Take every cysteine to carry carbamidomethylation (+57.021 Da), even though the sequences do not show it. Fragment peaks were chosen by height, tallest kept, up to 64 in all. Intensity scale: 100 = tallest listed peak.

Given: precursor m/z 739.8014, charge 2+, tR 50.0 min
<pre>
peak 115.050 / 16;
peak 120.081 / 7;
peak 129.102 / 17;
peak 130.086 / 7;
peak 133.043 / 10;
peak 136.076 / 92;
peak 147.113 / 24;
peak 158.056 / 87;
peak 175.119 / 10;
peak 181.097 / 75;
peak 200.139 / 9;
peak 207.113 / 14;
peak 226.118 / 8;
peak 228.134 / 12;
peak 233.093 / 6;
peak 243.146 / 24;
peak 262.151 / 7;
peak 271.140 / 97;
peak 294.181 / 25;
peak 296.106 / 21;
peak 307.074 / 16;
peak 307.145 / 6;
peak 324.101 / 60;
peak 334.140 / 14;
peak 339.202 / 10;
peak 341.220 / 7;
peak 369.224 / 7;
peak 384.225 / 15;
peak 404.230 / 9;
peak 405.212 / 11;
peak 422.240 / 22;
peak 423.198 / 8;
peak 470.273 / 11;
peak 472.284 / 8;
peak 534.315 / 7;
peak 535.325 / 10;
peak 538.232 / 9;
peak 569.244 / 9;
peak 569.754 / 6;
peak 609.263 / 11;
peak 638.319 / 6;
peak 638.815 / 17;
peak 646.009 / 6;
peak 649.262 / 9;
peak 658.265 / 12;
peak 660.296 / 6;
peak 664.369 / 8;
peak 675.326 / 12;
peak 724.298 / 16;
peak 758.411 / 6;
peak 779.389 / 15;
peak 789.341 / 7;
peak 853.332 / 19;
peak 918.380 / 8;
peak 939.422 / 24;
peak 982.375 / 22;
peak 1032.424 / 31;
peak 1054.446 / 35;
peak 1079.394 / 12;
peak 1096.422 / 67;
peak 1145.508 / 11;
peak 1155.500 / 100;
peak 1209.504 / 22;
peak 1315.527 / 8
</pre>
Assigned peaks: 147.113 y1 +K, 294.181 y2 +F, 422.240 y3 +Q, 535.325 y4 +I, 664.369 y5 +E, 779.389 y6 +D, 939.422 y7 +C, 1054.446 y8 +D, 1155.500 y9 +T, 1315.527 y10 +C, 658.265 y10++, 324.101 b2 +YC, 129.102 y1-H2O, 130.086 y1-NH3, 404.230 y3-H2O, 405.212 y3-NH3, 569.244 y9-H2O++, 649.262 y10-H2O++, 296.106 a2, 120.081 imm. F, 133.043 imm. C(cam), 136.076 imm. Y
Leading candidate: YCTDCDEIQFK (secure)
PTMs: only the fixed ones; Calculated monoisotopic mass: 1477.5854 Da; Precursor error: +1.9 ppm; Protein: E3 SUMO-protein ligase PIAS1 (PIAS1, O75925); Neutral mass: 1477.588 Da; Order taken from the database: none

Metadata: The specimen is from Homo sapiens. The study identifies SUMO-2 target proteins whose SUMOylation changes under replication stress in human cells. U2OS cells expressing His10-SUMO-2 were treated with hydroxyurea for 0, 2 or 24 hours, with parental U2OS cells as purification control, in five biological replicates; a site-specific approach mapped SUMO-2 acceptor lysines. Conditions of this sample: strain: U2OS; treatment: hydroxyurea; time: 2 h; extract: His10-SUMO-2 conjugate purification (denaturing). Digestion enzyme: trypsin. Acquired with HCD fragmentation.